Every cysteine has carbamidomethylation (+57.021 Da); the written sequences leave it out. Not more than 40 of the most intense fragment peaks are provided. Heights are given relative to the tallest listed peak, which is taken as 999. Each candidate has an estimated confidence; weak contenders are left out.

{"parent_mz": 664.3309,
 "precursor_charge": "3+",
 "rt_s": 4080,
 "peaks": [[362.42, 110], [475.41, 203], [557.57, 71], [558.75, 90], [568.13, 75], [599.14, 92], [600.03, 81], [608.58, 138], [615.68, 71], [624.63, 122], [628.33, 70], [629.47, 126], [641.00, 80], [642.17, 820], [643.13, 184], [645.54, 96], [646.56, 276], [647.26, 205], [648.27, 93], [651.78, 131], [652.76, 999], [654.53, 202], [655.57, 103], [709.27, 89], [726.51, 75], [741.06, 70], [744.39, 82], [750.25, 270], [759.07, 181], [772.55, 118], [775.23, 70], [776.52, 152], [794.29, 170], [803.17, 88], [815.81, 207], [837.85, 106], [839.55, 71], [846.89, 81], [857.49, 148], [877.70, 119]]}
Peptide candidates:
1) EGLSGGGWLEQTDSVLTNK (prob. 0.99)
Modified residues: none
Formula: C85H135N23O32
Matched intensity: 27%
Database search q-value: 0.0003
Neutral mass: 1989.971 Da
Fragment annotation:
362.42	y3
475.41	y4
776.52	y7
877.70	y8
568.13	y10++
624.63	y11++
803.17	y15++
744.39	b8
857.49	b9
608.58	b12++
759.07	b15++
815.81	b16++
726.51	b8-H2O
839.55	b9-H2O

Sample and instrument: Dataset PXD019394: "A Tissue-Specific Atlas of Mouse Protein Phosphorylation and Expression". Sample from Mus musculus. Conditions of this sample: run type: fraction series; material: brain; extract: whole proteome, in-gel tryptic digest; fraction: 1. enzyme=trypsin. Instrument: LTQ Orbitrap (fragmentation by CID). Expect fragment mass errors of up to 0.5 m/z.